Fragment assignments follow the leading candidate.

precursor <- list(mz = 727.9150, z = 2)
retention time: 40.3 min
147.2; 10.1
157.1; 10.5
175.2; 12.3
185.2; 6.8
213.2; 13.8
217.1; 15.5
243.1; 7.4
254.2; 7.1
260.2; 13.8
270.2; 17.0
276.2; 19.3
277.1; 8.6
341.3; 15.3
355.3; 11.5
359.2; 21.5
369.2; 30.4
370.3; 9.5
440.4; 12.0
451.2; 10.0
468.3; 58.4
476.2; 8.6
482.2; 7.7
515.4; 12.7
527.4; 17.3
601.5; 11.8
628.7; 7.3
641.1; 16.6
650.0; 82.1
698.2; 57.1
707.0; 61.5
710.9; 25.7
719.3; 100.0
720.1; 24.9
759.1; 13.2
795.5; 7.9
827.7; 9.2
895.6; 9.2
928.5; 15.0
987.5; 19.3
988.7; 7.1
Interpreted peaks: {"157.1": "y1-H2O", "175.2": "y1", "440.4": "a4", "451.2": "b4-NH3", "468.3": "b4", "527.4": "y4", "601.5": "y10^2", "641.1": "b11^2 or y11-H2O^2", "650.0": "y11^2", "719.3": "p-H2O^2", "928.5": "b8", "987.5": "y8", "988.7": "y8 13C"}
Ranking: {"RPVDAFLEVRPR": "90%"}
PTMs: none
Monoisotopic mass: 1453.8154 Da
Mass error: +0.0 ppm
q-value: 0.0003
Protein match: NAD(P)H nitroreductase acg (MSMEI_5108, I7G751)
Residues: 317-328
Protein's organism: Mycolicibacterium smegmatis
Precursor neutral mass: 1453.815 Da
Order not fixed by the main ion series: V3-D4, A5-E8, V9-P11

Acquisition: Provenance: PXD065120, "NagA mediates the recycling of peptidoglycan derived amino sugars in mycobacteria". The biological material was derived from Mycolicibacterium smegmatis. Recorded for this sample: material: whole cells; medium: Middlebrook 7H9; time: mid-exponential phase (OD600 0.8); genotype: wild type. Enzymatic digestion was performed using trypsin. Spectra from Orbitrap Fusion. MS2 resolution: low (0.5 m/z tolerance).